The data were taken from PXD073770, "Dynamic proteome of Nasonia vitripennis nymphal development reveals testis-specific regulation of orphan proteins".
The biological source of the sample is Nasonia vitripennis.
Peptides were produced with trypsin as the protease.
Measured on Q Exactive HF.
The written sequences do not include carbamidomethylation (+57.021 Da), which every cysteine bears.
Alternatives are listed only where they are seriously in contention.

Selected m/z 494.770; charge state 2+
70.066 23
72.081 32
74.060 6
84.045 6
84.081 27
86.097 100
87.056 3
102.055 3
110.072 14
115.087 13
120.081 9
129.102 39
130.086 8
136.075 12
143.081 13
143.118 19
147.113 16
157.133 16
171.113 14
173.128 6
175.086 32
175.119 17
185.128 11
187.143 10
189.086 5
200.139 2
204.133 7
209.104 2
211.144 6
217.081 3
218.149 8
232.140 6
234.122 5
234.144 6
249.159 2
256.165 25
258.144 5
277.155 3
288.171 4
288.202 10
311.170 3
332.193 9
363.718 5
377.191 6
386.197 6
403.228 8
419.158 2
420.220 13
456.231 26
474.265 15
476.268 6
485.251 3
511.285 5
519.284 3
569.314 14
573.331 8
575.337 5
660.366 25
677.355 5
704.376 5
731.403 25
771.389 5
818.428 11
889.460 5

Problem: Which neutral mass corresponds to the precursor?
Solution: Computed: 987.525 Da. Method: (m/z − 1.00728) × 2.

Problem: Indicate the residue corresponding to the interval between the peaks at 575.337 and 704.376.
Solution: The gap is 129.039, which matches glutamate (E), residue mass 129.043.

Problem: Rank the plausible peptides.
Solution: VANEVLESK
Confidence: high, 99%

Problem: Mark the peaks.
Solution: [(147.113, "y1"), (234.144, "y2"), (476.268, "y4"), (575.337, "y5"), (288.171, "y5 2+"), (704.376, "y6"), (818.428, "y7"), (889.460, "y8"), (171.113, "b2"), (129.102, "y1-H2O"), (130.086, "y1-NH3"), (143.118, "a2"), (72.081, "immonium V"), (84.045, "immonium E-H2O"), (84.081, "immonium K-NH3"), (86.097, "immonium L/I"), (87.056, "immonium N"), (102.055, "immonium E")]
Probably mixed in: AAIASVAAQGK [z=2] - b2 143.081, y2 204.133, b3 256.165, y3 332.193, y4 403.228, y5 474.265, y6 573.331, y7 660.366, y8 731.403